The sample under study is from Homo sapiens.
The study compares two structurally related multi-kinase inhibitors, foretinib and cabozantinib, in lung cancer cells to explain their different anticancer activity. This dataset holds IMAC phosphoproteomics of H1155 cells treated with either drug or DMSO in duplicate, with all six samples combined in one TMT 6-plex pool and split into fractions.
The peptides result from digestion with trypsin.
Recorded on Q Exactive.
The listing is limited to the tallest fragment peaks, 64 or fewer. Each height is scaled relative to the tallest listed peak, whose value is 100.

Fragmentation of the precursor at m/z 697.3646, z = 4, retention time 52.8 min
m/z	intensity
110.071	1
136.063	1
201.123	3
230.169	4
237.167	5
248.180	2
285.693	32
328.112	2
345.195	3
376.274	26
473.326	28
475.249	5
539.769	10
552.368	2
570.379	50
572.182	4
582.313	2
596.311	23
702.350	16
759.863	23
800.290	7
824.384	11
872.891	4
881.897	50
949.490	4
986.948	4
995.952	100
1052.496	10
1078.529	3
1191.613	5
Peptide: (tmt)-DGYRLDEIPDDEDLDLIPPK(tmt)
Assignment confidence: near certain
Modified residues: a TMT 6/10/11-plex tag on the N-terminus and a TMT 6/10/11-plex tag on K20; Precursor error: -4.8 ppm; Explained intensity: 96%; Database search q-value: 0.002; From protein: Protein FAM219A (FAM219A, Q8IW50); Measured neutral mass: 2785.429 Da
Fragment assignments: whole tag (230.169); y2++ (237.167); y3++ (285.693); internal PDD (328.112); b1 (345.195); y1 (376.274); y2 (473.326); b6++ (475.249); b7++ (539.769); y3-H2O (552.368); y3 (570.379); internal PDDED (572.182); b8++ (596.311); b10++ (702.350); b11++ (759.863); b12++ (824.384); b13-H2O++ (872.891); b13++ (881.897); b6 (949.490); b15-H2O++ (986.948); b15++ (995.952); b16++ (1052.496); b7 (1078.529); b8 (1191.613)